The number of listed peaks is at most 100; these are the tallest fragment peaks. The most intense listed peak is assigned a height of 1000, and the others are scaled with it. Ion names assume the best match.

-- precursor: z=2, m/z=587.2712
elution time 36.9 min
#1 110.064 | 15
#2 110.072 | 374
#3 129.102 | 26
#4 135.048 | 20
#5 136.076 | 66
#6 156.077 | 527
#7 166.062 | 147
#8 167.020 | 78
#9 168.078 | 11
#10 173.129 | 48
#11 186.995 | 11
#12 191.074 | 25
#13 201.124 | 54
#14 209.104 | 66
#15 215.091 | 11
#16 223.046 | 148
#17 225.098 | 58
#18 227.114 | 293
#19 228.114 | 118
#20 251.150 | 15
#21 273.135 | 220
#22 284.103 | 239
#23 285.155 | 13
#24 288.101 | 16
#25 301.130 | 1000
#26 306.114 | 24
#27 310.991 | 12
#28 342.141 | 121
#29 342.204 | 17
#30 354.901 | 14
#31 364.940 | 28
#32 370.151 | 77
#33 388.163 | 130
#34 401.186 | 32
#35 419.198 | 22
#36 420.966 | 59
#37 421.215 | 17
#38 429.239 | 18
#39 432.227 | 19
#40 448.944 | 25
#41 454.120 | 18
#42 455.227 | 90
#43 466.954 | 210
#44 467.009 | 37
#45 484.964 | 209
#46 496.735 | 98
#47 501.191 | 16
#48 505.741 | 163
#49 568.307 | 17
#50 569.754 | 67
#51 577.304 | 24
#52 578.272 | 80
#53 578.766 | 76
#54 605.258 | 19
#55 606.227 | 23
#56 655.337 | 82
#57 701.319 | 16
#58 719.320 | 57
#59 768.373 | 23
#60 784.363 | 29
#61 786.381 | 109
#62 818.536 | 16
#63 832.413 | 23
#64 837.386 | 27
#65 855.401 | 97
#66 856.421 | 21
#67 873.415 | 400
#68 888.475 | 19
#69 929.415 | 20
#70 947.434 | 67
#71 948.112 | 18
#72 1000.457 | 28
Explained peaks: 110.072 -> immonium H; 136.076 -> immonium Y; 156.077 -> y1; 173.129 -> int(SL-CO); 201.124 -> int(SL); 209.104 -> y2-H2O; 225.098 -> int(HS); 227.114 -> y2; 273.135 -> a2; 288.101 -> int(SMS-H2O); 301.130 -> b2; 306.114 -> int(SMS); 342.141 -> y3; 342.204 -> int(LLD); 370.151 -> b3-H2O; 388.163 -> b3; 419.198 -> int(SMSL); 429.239 -> int(SLLD); 455.227 -> y4; 496.735 -> y9-H2O^2; 501.191 -> b4-H2O; 505.741 -> y9^2; 568.307 -> y5; 578.272 -> prec-H2O^2; 578.766 -> prec-NH3^2; 606.227 -> b5; 655.337 -> y6; 701.319 -> b6-H2O; 719.320 -> b6; 768.373 -> y7-H2O; 786.381 -> y7; 832.413 -> b7; 855.401 -> y8-H2O; 873.415 -> y8; 929.415 -> b8-H2O; 947.434 -> b8; 1000.457 -> b9-H2O
Peptide: YHSMSLLDAH
Probability correct: 0.99
Theoretical neutral mass: 1172.5284 Da; Share of listed intensity explained: 72%; Bonds covered: 9 of 9; Taxon: Homo sapiens; Observed mass: 1172.528 Da; Order not fixed by the main ion series: none

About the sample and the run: The origin of the sample is Homo sapiens. Fragment ions were generated by HCD.